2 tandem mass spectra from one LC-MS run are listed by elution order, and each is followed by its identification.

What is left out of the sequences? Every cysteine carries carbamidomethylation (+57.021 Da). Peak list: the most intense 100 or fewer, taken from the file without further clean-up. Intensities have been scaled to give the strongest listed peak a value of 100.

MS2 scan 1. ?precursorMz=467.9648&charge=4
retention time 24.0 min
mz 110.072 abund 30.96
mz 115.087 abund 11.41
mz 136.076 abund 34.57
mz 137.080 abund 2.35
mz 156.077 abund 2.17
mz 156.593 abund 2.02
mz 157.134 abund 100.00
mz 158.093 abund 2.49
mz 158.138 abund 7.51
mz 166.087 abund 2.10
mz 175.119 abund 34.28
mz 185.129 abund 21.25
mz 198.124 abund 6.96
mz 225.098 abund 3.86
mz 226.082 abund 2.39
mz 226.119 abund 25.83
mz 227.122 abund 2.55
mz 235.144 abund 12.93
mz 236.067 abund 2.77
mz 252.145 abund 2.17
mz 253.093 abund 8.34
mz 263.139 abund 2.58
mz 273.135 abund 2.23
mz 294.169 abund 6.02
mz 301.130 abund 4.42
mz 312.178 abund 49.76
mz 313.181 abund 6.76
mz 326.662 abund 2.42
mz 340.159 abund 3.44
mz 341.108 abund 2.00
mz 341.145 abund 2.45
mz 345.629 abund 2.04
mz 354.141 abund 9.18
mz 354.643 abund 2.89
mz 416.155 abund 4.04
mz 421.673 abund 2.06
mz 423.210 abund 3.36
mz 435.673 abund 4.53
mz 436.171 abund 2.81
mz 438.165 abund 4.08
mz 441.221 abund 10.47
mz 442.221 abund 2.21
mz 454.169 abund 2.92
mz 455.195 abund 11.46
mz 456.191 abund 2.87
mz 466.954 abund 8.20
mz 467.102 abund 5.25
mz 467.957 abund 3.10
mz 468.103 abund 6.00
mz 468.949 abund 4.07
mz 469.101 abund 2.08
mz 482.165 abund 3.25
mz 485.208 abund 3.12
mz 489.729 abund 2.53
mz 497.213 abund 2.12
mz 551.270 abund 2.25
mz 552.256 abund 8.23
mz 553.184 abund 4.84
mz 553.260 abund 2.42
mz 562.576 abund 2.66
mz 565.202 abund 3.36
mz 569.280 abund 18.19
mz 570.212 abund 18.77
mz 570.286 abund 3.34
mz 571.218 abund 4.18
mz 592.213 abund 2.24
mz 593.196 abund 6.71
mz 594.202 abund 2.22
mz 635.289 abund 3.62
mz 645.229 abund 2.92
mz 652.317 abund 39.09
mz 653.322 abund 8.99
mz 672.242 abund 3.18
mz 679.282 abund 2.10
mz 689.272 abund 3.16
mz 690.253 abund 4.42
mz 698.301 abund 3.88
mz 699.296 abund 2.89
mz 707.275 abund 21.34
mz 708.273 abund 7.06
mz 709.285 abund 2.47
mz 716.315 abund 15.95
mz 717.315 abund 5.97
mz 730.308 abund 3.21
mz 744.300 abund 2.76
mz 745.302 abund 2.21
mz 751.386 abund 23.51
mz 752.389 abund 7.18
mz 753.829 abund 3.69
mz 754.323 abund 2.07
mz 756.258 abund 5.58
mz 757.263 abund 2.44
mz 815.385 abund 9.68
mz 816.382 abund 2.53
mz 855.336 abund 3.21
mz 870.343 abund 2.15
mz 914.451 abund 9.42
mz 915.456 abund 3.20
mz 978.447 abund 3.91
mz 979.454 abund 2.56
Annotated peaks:
110.072	Imm-H
136.076	Imm-Y
137.080	Imm-Y isotope
156.593	y2++
157.134	a2
158.093	y1-NH3
158.138	a2 isotope
175.119	y1
185.129	b2
198.124	int PQ-CO
225.098	int DH-CO
226.119	int PQ
227.122	int PQ isotope
235.144	int YV-CO
253.093	int DH
263.139	int YV
273.135	int HY-CO
294.169	y2-H2O
301.130	int HY
312.178	y2
313.181	y2 isotope
416.155	int DHY
423.210	y3-H2O
441.221	y3
442.221	y3 isotope
482.165	int NDDH
489.729	y7++
551.270	y4-H2O
552.256	y4-NH3
553.260	y4-NH3 isotope
569.280	y4
570.286	y4 isotope
652.317	y5-CH4SO
653.322	y5-CH4SO isotope
698.301	y5-H2O
699.296	y5-NH3
707.275	int PQNDDH
708.273	int PQNDDH isotope
716.315	y5
717.315	y5 isotope
730.308	y11++
751.386	y6-CH4SO
752.389	y6-CH4SO isotope
815.385	y6
816.382	y6 isotope
914.451	y7-CH4SO
915.456	y7-CH4SO isotope
978.447	y7
979.454	y7 isotope
Best candidate: ALPQNDDHYVM(+15.99)QEHR 0.99
Modifications: oxidation on M11 | Matched intensity: 75% | Species: Homo sapiens | Precursor neutral mass: 1867.830 Da

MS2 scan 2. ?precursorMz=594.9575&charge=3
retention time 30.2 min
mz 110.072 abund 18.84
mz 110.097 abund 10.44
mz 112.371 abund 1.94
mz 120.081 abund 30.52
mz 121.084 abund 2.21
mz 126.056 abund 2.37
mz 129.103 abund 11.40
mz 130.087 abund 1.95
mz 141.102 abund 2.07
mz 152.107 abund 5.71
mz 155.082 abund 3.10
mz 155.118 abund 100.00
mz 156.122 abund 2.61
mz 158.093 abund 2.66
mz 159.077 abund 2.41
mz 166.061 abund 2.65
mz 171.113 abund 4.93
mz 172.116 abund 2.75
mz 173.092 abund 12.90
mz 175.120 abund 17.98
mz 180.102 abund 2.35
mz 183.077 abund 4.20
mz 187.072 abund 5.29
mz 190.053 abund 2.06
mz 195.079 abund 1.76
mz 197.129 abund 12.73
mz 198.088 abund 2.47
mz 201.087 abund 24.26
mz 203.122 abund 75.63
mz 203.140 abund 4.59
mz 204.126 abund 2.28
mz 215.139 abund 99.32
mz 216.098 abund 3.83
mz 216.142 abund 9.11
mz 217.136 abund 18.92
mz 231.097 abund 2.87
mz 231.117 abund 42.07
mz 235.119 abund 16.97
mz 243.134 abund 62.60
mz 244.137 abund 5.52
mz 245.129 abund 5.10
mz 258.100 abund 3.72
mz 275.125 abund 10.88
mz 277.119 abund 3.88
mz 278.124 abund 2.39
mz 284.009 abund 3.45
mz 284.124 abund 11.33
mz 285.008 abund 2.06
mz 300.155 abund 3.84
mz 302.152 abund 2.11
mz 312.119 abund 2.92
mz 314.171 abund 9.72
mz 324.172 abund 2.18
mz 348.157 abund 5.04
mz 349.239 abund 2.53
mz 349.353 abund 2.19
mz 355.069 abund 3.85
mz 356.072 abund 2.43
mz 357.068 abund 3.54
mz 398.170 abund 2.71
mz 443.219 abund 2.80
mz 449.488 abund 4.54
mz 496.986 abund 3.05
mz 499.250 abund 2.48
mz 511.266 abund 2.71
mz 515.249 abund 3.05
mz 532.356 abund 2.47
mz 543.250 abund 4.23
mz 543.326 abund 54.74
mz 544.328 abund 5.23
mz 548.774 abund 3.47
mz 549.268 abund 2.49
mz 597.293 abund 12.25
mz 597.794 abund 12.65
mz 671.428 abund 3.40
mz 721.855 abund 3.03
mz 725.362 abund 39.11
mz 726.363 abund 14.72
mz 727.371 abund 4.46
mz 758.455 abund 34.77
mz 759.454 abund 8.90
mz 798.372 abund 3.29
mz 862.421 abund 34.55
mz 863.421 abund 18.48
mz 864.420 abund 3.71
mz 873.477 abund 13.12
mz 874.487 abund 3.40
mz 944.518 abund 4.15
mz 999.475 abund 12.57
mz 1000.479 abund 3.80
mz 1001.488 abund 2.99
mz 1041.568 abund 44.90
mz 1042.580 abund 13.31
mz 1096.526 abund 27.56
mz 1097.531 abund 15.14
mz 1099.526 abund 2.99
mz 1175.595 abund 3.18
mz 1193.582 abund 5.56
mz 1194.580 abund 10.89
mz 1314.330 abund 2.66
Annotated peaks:
110.072	Imm-H
120.081	Imm-F
121.084	Imm-F isotope
158.093	y1-NH3
175.120	y1
215.139	a2
216.142	a2 isotope
243.134	b2
244.137	b2 isotope
314.171	b3
348.157	int AEF
443.219	b4
548.774	y9++
597.293	y10++
597.794	y10++ isotope
725.362	y6
726.363	y6 isotope
727.371	y6 2nd isotope
862.421	y7
863.421	y7 isotope
864.420	y7 2nd isotope
999.475	y8
1000.479	y8 isotope
1001.488	y8 2nd isotope
1096.526	y9
1097.531	y9 isotope
1175.595	y10-H2O
1193.582	y10
Best candidate: LEAEFPPHHSQSTFR 0.99
Modifications: none | Matched intensity: 41% | Species: Homo sapiens | Precursor neutral mass: 1781.851 Da

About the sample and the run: The origin of the sample is Homo sapiens. The peptides result from digestion with trypsin. MS/MS fragmentation: HCD.